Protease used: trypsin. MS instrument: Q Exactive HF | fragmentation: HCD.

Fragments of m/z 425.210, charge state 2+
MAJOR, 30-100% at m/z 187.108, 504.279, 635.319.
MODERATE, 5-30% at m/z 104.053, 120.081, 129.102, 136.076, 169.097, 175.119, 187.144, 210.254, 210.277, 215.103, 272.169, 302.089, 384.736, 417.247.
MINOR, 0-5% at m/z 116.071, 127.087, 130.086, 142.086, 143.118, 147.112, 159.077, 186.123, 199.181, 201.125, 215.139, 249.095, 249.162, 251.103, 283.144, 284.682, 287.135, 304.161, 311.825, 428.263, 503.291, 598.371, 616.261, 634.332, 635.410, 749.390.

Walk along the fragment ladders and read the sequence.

Given a precursor m/z of 425.210 and a charge of 2+, the neutral mass equals 848.405 Da.

Here is the y series, read from the C-terminus and starting from water plus a proton (19.018):
y1 175.119: +156.101 = R
y2 304.161: +129.042 = E
y3 417.247: +113.086 = L/I
y4 504.279: +87.032 = S
y5 635.319: +131.040 = M
Gap from the last y ion to MH+: 214.09 = a gap, perhaps D + V

Result: [gap 214.09]MSLER, incomplete where a mass is shown. Leu and Ile weigh the same, so both are written L.

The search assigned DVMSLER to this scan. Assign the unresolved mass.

214.09 = DV (calculated 214.095)
Its calculated mass is 848.406 Da, and the precursor gives 848.405.

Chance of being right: 99%
Annotated peaks: 104.053 -> M immonium | 175.119 -> y1+ | 187.108 -> a2+ | 201.125 -> internal SL | 215.103 -> b2+ | 287.135 -> y2-NH3+ | 304.161 -> y2+ | 417.247 -> y3+ | 504.279 -> y4+ | 635.319 -> y5+